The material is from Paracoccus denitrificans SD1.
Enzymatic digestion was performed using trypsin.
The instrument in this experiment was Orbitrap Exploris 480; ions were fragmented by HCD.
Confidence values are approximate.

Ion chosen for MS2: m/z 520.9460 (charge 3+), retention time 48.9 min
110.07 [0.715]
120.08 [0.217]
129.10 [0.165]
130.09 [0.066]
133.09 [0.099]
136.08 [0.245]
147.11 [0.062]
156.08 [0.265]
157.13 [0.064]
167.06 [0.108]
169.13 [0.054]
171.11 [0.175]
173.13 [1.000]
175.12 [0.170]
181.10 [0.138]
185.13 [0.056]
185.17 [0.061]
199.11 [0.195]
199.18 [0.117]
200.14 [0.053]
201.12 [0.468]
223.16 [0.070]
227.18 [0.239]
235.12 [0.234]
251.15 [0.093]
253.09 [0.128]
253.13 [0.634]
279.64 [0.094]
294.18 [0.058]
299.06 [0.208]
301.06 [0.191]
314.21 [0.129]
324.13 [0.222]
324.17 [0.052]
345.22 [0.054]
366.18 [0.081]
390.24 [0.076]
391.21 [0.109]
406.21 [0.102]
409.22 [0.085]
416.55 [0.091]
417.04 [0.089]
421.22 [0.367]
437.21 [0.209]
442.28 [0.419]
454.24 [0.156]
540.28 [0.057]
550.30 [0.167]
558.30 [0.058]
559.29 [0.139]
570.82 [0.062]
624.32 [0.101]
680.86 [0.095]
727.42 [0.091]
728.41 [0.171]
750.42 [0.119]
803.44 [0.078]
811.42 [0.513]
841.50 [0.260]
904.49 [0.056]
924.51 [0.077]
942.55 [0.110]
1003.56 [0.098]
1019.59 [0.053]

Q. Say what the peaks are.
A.
  156.08 y1
  253.13 y2
  324.17 y3
  421.22 y4
  279.64 y5++
  811.42 y8
  406.21 y8++
  924.51 y9
  624.32 y12++
  416.55 y12+++
  680.86 y13++
  454.24 y13+++
  201.12 b2
  314.21 b3
  750.42 b7
  904.49 b9
  1003.56 b10
  570.82 b11++
  235.12 y2-H2O
  173.13 a2
  157.13 internal-LA-CO
  185.13 internal-LA
  199.18 internal-LL-CO
  223.16 internal-HL-CO
  227.18 internal-LL
  251.15 internal-HL
  253.09 internal-DH
  324.13 internal-ADH
  366.18 internal-DHL
  391.21 internal-PGVH
  437.21 internal-LADH
  110.07 immonium H

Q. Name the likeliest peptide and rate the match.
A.
* SLLADHLPGVHPAPH	firm